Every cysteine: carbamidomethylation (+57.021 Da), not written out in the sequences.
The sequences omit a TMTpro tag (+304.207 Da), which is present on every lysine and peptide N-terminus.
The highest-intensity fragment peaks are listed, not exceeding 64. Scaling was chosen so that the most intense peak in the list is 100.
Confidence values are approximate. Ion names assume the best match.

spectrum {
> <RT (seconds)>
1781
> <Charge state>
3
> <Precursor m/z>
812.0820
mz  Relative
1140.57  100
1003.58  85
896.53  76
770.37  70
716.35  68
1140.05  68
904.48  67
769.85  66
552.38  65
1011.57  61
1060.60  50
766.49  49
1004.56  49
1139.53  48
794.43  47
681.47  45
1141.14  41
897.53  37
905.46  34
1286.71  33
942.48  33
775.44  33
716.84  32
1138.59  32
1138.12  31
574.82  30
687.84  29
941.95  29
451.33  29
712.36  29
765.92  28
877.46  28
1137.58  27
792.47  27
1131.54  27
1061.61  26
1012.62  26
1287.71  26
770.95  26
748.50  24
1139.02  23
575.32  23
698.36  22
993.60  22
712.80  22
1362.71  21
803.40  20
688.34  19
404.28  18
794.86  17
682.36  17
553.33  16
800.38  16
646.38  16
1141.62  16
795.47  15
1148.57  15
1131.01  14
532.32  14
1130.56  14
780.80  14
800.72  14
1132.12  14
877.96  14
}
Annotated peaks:
y1 451.33
y2 552.38
y3 681.47
y5 896.53
y6 1011.57
y7 1148.57
y7(2+) 574.82
y9(2+) 687.84
y10(2+) 716.35
y11(2+) 765.92
b1 404.28
b2 532.32
b3 646.38
b4 775.44
b5 904.48
b6 1003.58
b7 1060.60
b9 1286.71
b10(2+) 712.36
b11(2+) 770.37
b13(2+) 877.46
b14(2+) 941.95
y4-17 792.47
y6-18 993.60
y2+i 553.33
y3+i 682.36
y5+i 897.53
b5+i 905.46
b6+i 1004.56
y6+i 1012.62
b7+i 1061.61
b9+i 1287.71
Suggested sequence: VQNEEVGPEHDSQETK (very high, 99%)
Mods: only the fixed ones
Formula: C90[13C]14H166N24[15N]4O38
Calculated mass: 2433.2269 Da
Mass error: -1.1 ppm
Cleavages seen: 13 of 15
Species: Homo sapiens
Measured neutral mass: 2433.224 Da
Order not shown by the fragments: P8-E9, S12-Q13

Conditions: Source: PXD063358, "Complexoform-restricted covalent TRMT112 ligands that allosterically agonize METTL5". This sample is of Homo sapiens origin. Conditions of this sample: strain: Ramos; material: cells; extract: streptavidin enrichment of probe-labelled proteins (protein-directed ABPP); method: TMT multiplex, MS3, Orbitrap; multiplexed conditions: DMSO or competitors FWG-1A, FWG-1B, FWG-2A, FWG-2B (50 µM, 3 h) followed by alkyne probes FWG-3A, FWG-3B, FWG-4A, FWG-4B (10 µM, 1 h); fraction: 03. The digest was prepared with trypsin. For these spectra the fragmentation method was CID. Fragment masses are of low resolution, good to about 0.5 m/z.